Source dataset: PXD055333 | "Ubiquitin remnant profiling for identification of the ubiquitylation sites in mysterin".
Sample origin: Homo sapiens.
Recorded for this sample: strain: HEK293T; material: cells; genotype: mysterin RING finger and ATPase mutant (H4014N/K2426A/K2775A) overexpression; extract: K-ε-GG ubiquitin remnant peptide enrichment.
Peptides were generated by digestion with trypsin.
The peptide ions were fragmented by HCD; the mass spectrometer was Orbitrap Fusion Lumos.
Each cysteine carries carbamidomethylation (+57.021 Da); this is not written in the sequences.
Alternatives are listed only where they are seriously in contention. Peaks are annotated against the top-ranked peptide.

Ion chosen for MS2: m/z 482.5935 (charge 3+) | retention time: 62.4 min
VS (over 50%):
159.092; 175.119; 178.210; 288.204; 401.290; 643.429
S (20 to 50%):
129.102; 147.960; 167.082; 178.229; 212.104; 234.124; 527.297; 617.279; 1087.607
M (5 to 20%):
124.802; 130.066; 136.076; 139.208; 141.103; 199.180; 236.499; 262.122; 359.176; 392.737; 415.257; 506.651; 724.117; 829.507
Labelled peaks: y_1 = 175.12, y_2 = 288.20, y_3 = 401.29, y_4 = 643.43, y_5 = 829.51, y_5^2 = 415.26, y_8 = 1087.61, b_2 = 212.10, b_3 = 359.18, b_6 = 617.28, internal NF-CO = 234.12, internal NF = 262.12, imm. W = 159.09
Rank 1: PNFSGNWK(gg)IIR
Confidence: 0.99
Chemical formula: C66H100N20O17
Mass error: +0.8 ppm
Backbone bonds with an ion: 7 of 10
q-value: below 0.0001
Source protein: Cellular retinoic acid-binding protein 2 (CRABP2, P29373)
Protein positions: 2-12
Taxon: Homo sapiens
Observed mass: 1444.759 Da